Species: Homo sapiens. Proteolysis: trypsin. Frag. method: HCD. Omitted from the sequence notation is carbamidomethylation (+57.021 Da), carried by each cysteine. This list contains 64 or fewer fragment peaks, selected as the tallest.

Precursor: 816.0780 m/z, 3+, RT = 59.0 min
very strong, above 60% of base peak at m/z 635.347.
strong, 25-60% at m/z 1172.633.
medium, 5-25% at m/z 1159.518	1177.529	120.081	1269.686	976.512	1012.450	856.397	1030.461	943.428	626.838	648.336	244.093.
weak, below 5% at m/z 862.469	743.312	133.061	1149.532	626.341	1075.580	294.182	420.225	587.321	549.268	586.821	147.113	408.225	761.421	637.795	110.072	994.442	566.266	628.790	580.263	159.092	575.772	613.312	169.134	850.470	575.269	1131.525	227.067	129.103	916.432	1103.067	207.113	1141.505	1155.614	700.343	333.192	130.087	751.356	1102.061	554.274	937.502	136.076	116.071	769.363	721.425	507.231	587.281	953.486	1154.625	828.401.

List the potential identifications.
DQSFQHLSSFPPVNTLVESWK (0.99)

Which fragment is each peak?
110.072	immonium H
120.081	immonium F
129.103	y1-18
130.087	y1-17
147.113	y1
159.092	immonium W
227.067	b2-17
244.093	b2
294.182	PPV internal
333.192	y2
408.225	PPVN internal
420.225	y3
549.268	y4
580.263	b10-18^2
586.821	y10^2
587.321	y10^2+i
626.341	y11-18^2
626.838	y11-17^2
628.790	b11-18^2
635.347	y11^2
637.795	b11^2
648.336	y5
743.312	b6
761.421	y6
828.401	a7
856.397	b7
862.469	y7
943.428	b8
976.512	y8
1012.450	b9-18
1030.461	b9
1075.580	y9
1102.061	y19^2
1149.532	a10
1154.625	y10-18
1155.614	y10-17
1159.518	b10-18
1172.633	y10
1177.529	b10
1269.686	y11

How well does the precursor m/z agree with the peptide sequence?
From the calculated m/z, 816.0728, an error of +6.4 ppm follows.

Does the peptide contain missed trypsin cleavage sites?
None.